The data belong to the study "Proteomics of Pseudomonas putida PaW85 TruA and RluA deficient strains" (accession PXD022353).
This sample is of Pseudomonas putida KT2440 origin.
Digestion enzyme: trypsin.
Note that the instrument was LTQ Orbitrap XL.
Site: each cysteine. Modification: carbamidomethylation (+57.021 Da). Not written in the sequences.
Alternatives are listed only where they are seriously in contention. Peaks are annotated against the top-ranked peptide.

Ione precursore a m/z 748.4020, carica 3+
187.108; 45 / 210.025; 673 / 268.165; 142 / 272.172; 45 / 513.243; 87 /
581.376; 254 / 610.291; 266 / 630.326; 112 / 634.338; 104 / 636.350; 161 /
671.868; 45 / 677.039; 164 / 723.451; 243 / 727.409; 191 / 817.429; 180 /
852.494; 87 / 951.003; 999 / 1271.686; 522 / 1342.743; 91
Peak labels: 272.17 -> y2, 581.38 -> y5, 723.45 -> y7, 852.49 -> y8, 1271.69 -> y12, 636.35 -> y12(2+), 671.87 -> y13(2+), 817.43 -> y15(2+), 951.00 -> y18(2+), 634.34 -> y18(3+), 677.04 -> y19(3+), 187.11 -> a2, 268.17 -> internal-PAV, 630.33 -> internal-PAVYQA
Suggested sequence: DVKPAVYQAPANHEAAPIVPR (90%)
Precursor error: -0.7 ppm
Intensity explained: 70%
Bonds covered: 9 of 20
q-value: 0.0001
From protein: Dihydrolipoamide acetyltransferase component of pyruvate dehydrogenase complex (bkdB, Q88EQ0)
Taxon: Pseudomonas putida
Order taken from the database: D1-V2, P4-V6, Y7-Q8, P10-H13, P17-V19, P20-R21